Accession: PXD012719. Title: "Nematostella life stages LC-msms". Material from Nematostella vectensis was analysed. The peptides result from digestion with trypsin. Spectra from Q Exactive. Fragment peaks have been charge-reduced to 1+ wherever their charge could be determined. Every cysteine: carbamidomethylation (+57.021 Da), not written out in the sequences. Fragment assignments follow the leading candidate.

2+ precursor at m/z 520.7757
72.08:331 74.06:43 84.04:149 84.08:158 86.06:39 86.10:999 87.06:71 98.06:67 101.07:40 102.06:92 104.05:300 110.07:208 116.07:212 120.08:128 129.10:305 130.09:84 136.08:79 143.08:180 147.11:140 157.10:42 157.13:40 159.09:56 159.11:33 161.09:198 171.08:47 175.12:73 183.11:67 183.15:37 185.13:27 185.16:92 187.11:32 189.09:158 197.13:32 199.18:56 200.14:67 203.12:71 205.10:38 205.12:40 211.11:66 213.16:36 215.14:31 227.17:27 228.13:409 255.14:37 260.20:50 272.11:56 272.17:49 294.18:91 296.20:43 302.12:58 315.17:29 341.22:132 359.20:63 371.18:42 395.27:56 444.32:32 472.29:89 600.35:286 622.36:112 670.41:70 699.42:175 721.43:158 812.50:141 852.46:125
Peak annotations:
* 147.11 = y1 +K
* 294.18 = y2 +F
* 622.36 = y5 +NTL
* 721.43 = y6 +V
* 852.46 = y7 +M
* 189.09 = b2 +ST
* 129.10 = y1-H2O
* 130.09 = y1-NH3
* 171.08 = b2-H2O
* 302.12 = b3-H2O
* 161.09 = a2
* 197.13 = internal TL-H2O
* 215.14 = internal TL
* 72.08 = imm(V)
* 74.06 = imm(T)
* 84.08 = imm(K-NH3)
* 86.10 = imm(L/I)
* 87.06 = imm(N)
* 104.05 = imm(M)
* 120.08 = imm(F)
Top candidate: STMVNTLFK (0.99)
Mods: none | Error: -0.4 ppm | Matched intensity: 49% | Cleavages seen: 5 of 8 | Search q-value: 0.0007 | Observed mass: 1039.537 Da